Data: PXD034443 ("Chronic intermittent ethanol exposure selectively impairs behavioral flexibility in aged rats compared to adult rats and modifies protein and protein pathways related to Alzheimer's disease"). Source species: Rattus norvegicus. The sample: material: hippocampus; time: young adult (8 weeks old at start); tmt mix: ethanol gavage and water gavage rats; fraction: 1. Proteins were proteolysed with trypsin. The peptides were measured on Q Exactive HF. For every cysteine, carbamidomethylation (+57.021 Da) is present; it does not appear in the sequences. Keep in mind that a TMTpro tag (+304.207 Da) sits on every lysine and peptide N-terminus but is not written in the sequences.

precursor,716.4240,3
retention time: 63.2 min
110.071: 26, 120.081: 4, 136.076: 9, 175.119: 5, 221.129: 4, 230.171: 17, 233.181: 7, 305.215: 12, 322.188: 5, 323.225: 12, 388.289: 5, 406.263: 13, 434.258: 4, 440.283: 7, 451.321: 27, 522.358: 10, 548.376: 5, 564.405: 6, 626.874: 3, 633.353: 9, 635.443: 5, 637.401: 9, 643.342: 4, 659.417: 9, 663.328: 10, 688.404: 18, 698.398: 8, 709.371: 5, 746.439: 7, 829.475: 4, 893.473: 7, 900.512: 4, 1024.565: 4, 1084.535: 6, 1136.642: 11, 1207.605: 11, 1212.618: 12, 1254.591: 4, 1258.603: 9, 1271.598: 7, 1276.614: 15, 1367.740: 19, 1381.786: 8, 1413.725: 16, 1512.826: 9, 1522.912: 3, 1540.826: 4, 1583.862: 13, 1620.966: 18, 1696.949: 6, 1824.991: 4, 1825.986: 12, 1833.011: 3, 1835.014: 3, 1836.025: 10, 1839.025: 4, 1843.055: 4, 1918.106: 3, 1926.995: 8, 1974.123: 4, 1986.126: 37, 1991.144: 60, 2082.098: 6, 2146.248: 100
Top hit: TEGKVEEMAIK
Confidence in the match: fairly high
Chemical formula: C76[13C]21H166N16[15N]6O28S
Monoisotopic mass: 2146.2489 Da
Mass error: +0.6 ppm
Intensity explained: 15%
Bond coverage: 7 of 10
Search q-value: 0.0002
Protein match: Neurofilament medium polypeptide (Nefm, P12839)
Protein positions: 581-591
Residues the ladder does not order: E2-V5
Identified fragments: 305.215 -> intact tag, 406.263 -> b1, 451.321 -> y1, 564.405 -> y2, 626.874 -> b6^2, 635.443 -> y3, 1024.565 -> y6, 1381.786 -> b7, 1512.826 -> b8, 1583.862 -> b9, 1696.949 -> b10